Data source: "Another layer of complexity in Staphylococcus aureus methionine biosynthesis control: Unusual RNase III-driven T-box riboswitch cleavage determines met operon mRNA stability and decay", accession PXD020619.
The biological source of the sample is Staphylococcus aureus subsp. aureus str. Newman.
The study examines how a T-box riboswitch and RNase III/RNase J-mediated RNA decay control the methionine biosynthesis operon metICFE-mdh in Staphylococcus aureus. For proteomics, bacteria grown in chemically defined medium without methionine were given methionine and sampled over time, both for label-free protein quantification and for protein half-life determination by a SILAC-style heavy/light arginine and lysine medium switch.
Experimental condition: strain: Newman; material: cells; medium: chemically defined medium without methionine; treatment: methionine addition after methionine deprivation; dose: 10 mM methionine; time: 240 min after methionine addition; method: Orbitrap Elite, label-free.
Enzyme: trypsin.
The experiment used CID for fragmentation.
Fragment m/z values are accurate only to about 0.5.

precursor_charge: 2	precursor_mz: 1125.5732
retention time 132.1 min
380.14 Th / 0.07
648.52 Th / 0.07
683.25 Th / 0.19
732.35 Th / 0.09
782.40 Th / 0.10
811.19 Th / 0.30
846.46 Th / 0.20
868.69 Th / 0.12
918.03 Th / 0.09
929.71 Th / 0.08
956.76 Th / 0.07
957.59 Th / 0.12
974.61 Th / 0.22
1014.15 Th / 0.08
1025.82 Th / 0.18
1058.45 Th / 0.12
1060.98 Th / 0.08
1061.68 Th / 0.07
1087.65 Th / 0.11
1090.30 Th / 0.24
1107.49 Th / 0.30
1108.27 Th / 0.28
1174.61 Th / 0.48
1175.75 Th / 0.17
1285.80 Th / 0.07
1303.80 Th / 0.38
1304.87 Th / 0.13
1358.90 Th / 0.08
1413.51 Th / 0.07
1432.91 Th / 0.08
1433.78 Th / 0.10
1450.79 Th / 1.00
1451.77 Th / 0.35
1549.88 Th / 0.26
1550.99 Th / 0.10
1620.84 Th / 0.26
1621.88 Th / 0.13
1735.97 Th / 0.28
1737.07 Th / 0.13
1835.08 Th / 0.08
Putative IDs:
1. EAGSAVDAVFESIQNSLAKGEK | 90%
PTMs: none
Elemental formula: C96H156N26O36
Theoretical neutral mass: 2249.1176 Da
Backbone bonds with an ion: 13 of 21
From protein: DNA-binding protein HU (hup, Q99U17)
Stretches of unproven order: G3-A5, S16-K22
Peak annotations:
380.14 Th / 0.07 none
648.52 Th / 0.07 none
683.25 Th / 0.19 b8-H2O
732.35 Th / 0.09 y7
782.40 Th / 0.10 b9-H2O
811.19 Th / 0.30 y15²⁺
846.46 Th / 0.20 y8
868.69 Th / 0.12 y16²⁺
918.03 Th / 0.09 y17²⁺
929.71 Th / 0.08 b10-H2O
956.76 Th / 0.07 y9-H2O
957.59 Th / 0.12 y9-NH3
974.61 Th / 0.22 y9
1014.15 Th / 0.08 none
1025.82 Th / 0.18 y20²⁺
1058.45 Th / 0.12 b11-H2O
1060.98 Th / 0.08 y21²⁺
1061.68 Th / 0.07 none
1087.65 Th / 0.11 y10
1090.30 Th / 0.24 none
1107.49 Th / 0.30 none
1108.27 Th / 0.28 none
1174.61 Th / 0.48 y11
1175.75 Th / 0.17 y11+i
1285.80 Th / 0.07 y12-H2O
1303.80 Th / 0.38 y12
1304.87 Th / 0.13 y12+i
1358.90 Th / 0.08 none
1413.51 Th / 0.07 none
1432.91 Th / 0.08 y13-H2O
1433.78 Th / 0.10 y13-NH3
1450.79 Th / 1.00 y13
1451.77 Th / 0.35 y13+i
1549.88 Th / 0.26 y14
1550.99 Th / 0.10 y14+i
1620.84 Th / 0.26 y15
1621.88 Th / 0.13 y15+i
1735.97 Th / 0.28 y16
1737.07 Th / 0.13 y16+i
1835.08 Th / 0.08 y17